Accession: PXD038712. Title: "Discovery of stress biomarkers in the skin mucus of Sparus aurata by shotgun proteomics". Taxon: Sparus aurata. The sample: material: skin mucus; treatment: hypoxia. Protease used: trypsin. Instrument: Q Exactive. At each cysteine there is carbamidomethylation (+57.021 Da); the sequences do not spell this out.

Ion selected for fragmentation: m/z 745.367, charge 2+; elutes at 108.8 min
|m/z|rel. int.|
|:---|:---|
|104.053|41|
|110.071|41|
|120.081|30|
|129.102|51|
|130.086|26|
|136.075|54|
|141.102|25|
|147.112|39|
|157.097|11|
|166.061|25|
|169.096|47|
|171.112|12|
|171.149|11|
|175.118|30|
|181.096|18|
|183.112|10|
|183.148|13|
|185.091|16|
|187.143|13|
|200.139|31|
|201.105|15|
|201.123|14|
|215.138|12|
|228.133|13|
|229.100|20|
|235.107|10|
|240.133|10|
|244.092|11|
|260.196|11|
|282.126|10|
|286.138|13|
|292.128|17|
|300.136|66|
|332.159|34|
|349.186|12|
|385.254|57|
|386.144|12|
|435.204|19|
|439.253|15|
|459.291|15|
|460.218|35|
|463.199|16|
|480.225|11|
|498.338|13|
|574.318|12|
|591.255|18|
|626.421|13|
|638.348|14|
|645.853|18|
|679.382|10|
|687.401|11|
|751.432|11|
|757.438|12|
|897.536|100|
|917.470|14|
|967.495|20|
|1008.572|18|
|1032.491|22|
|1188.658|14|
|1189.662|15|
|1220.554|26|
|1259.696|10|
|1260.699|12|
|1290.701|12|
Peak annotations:
* 104.053 = imm. M
* 171.112 = b2
* 175.118 = y1
* 385.254 = y3
* 498.338 = y4
* 757.438 = y6
* 917.470 = y7
* 1032.491 = y8
* 1220.554 = y10
Possible identities:
1. LGVGMDCCVIPLR (confidence 0.99)
Chemical formula: C62H108N18O18S3
Calculated mass: 1488.7251 Da
Matched intensity: 16%
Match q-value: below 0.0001
From protein: selenide, water dikinase (SEPHS2, A0A671TV49)
Protein positions: 81-93
Neutral mass: 1488.719 Da
Order not shown by the fragments: L1-G2, G4-M5, C8-V9, P11-L12
Probable second peptide in the scan: MPAYQPLLDQAIK/2 at m/z 744.40, with y1 147.112, b2 229.100, y2 260.196, b3 300.136, y4 459.291, b4 463.199, y5 574.318, b5 591.255, y6 687.401, y8 897.536, y10 1188.658, y11 1259.696